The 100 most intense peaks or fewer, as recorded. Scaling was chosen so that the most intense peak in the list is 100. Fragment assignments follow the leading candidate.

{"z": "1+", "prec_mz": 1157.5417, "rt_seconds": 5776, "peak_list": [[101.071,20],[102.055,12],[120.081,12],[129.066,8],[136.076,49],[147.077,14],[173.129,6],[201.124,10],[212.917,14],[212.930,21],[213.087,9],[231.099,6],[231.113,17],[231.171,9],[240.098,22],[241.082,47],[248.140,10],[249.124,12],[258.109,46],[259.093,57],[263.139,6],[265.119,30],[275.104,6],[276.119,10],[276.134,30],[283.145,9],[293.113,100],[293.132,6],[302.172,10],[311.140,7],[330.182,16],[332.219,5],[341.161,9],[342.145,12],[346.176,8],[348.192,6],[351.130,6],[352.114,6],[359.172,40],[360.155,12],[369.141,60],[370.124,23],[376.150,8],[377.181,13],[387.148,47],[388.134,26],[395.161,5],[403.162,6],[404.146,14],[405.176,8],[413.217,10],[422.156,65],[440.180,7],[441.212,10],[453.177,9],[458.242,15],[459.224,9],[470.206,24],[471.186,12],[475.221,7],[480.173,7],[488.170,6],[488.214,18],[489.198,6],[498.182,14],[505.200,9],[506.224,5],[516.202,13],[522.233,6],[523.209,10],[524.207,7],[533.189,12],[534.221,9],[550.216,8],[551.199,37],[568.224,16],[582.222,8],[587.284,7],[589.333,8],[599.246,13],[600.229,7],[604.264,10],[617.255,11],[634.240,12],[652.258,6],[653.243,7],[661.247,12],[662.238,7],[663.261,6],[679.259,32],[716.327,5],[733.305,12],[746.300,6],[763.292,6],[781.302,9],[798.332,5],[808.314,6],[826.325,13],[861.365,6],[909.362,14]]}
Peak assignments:
m/z 231.17: y2+ +VL
m/z 332.22: y3+ +T
m/z 293.11: b2+ +YE
m/z 422.16: b3+ +E
m/z 551.20: b4+ +E
m/z 679.26: b5+ +Q
m/z 826.33: b6+ +F
m/z 589.33: y5-H2O+
m/z 533.19: b4-H2O+
m/z 661.25: b5-H2O+
m/z 662.24: b5-NH3+
m/z 808.31: b6-H2O+
m/z 909.36: b7-H2O+
m/z 265.12: a2+
m/z 798.33: a6+
m/z 330.18: int. FTV-H2O
m/z 348.19: int. FTV
m/z 359.17: int. QFT-H2O
m/z 369.14: int. EEQ-H2O
m/z 370.12: int. EEE-H2O
m/z 377.18: int. QFT
m/z 387.15: int. EEQ
m/z 388.13: int. EEE
m/z 405.18: int. EQF
m/z 506.22: int. EQFT
m/z 534.22: int. EEQF
m/z 101.07: immonium Q
m/z 102.06: immonium E
m/z 120.08: immonium F
m/z 136.08: immonium Y
Suggested sequence: YEEEQFTVL, 99%
Modified residues: none; Calculated mass: 1156.5288 Da; Explained intensity: 46%; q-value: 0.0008; Protein match: Ribosomal biogenesis protein LAS1L (LAS1L, Q9Y4W2); Location: 276-284; Protein's organism: Homo sapiens; Measured neutral mass: 1156.534 Da; Residues the ladder does not order: Y1-E2, V8-L9

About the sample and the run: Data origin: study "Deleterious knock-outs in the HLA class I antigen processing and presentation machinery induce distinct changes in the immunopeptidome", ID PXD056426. The sample material stems from Homo sapiens. Note that the peptides were measured with no protease digestion. Instrument: Q Exactive HF, HCD.